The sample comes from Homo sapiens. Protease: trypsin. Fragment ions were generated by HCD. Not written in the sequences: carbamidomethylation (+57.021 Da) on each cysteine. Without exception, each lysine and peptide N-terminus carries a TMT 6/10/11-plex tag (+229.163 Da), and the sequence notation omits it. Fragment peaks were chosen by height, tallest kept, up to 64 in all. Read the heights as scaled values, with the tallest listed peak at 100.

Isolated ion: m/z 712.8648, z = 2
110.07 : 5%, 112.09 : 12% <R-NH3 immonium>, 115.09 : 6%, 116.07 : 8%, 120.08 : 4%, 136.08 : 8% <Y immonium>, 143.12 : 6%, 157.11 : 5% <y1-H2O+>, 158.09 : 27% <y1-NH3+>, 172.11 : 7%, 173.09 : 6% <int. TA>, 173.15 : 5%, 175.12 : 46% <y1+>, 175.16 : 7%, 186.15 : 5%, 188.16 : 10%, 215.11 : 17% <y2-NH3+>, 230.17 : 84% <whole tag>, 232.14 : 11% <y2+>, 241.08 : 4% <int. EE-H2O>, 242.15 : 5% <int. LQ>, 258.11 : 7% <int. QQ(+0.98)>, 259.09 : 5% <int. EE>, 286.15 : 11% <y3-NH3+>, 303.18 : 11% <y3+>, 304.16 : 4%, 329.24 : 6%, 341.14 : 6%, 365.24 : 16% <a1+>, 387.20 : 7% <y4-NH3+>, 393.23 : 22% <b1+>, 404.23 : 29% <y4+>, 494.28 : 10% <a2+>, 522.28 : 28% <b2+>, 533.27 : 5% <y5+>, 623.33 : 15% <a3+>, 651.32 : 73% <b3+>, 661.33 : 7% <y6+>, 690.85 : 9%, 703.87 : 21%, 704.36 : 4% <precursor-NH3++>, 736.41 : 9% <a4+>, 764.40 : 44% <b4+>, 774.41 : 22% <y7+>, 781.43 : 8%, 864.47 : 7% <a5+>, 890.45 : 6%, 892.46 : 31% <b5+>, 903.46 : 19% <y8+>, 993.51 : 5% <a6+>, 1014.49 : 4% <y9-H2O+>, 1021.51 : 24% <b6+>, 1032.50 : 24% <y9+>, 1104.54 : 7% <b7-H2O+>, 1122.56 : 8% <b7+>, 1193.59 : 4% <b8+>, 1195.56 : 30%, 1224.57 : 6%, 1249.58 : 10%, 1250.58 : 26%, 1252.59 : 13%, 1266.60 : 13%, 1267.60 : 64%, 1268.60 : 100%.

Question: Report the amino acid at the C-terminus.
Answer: It is arginine (R).

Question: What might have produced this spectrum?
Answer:
- YEELQQ(+0.98)TAGR [0.99]

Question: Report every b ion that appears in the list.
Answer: b1, b2, b3, b4, b5, b6, b7 and b8.

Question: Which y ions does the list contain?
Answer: y1, y2, y3, y4, y5, y6, y7, y8 and y9.

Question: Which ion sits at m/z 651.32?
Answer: The ion b3+ accounts for m/z 651.32: the first 3 residues (YEE), charge 1+.